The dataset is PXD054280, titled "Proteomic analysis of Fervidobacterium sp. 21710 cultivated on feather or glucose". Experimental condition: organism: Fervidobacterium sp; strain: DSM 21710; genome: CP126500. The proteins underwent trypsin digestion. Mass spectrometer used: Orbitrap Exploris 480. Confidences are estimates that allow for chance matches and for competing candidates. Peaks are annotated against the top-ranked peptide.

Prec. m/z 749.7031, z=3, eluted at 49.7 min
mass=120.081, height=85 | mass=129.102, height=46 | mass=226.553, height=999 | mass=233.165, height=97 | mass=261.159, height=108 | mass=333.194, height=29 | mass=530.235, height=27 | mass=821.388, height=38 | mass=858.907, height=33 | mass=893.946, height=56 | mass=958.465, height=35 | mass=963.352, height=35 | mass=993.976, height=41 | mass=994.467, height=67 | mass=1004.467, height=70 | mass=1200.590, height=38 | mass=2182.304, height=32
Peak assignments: y8 (1004.467), y10 (1200.590), y16 2+ (893.946), y17 2+ (958.465), y18 2+ (993.976), b2 (261.159), y1-H2O (129.102), a2 (233.165), imm. F (120.081)
Proposed peptides:
1. LFAEATGDKNPVHLDEEYAK: 90%
Mods: none
Formula: C100H151N25O34
Precursor error: +0.9 ppm
Cleavages seen: 5 of 19